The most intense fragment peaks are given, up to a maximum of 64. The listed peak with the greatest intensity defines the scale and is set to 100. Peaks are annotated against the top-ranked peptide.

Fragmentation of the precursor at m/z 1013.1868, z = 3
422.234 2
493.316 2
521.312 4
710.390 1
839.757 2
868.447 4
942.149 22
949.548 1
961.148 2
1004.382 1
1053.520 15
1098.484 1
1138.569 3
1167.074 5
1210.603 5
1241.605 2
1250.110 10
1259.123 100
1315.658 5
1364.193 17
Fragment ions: a6+ at 493.316; b6+ at 521.312; y12++ at 710.390; y15++ at 868.447; y27+++ at 942.149; y8+ at 949.548; y19++ at 1053.520; y21++ at 1138.569; y22++ at 1167.074; y23++ at 1210.603; y24-H2O++ at 1250.110; y24++ at 1259.123; y25++ at 1315.658; y26++ at 1364.193
ID: VGGPPLPSGGLPGTDNSDQARDFSLALKDR
P(correct): 90%
Alternatives: none in contention
Modified residues: none
Calculated monoisotopic mass: 3036.5265 Da
Precursor error: +4.0 ppm
Backbone bonds with an ion: 11 of 29
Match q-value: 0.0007
Observed mass: 3036.539 Da

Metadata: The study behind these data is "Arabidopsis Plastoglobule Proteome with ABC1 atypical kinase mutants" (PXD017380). Organism(s): Arabidopsis thaliana. Recorded for this sample: strain: Col-0; time: 2.5 weeks growth; medium: soil, 16 hour photoperiod. The digesting enzyme was trypsin. Instrument for these spectra: Q Exactive.